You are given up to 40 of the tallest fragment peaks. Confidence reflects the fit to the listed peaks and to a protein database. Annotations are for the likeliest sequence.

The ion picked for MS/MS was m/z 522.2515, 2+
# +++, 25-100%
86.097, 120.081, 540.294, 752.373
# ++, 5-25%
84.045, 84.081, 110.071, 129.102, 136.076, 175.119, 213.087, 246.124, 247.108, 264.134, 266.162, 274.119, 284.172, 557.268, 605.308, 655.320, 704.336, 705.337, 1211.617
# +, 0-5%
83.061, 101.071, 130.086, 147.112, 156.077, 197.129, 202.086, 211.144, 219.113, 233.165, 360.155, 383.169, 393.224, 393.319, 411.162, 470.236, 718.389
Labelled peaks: 175.119 (y1 +R); 393.224 (y3 +FA); 540.294 (y4 +F); 655.320 (y5 +D); 752.373 (y6 +P); 274.119 (b2-18); 101.071 (a1); 264.134 (a2); 213.087 (int PD); 219.113 (int FA); 360.155 (int PDF); 84.045 (imm. Q-17); 120.081 (imm. F); 136.076 (imm. Y)
Call: QYPDFFAR
Confidence: secure, 99%
Also possible: -
Modified residues: none
Chemical formula: C50H66N12O13
Theoretical neutral mass: 1042.4872 Da
Share of listed intensity explained: 45%
Cleavages seen: 5 of 7
Taxon: Schistosoma mansoni
Observed mass: 1042.488 Da
Order not fixed by the main ion series: Q1-Y2, F6-A7

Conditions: Sample from Schistosoma mansoni. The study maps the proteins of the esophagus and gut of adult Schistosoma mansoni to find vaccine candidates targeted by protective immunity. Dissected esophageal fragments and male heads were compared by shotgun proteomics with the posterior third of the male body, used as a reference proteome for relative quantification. Experimental condition: material: esophageal fragment; time: adult, 45 days after mouse infection. Proteolysis: trypsin.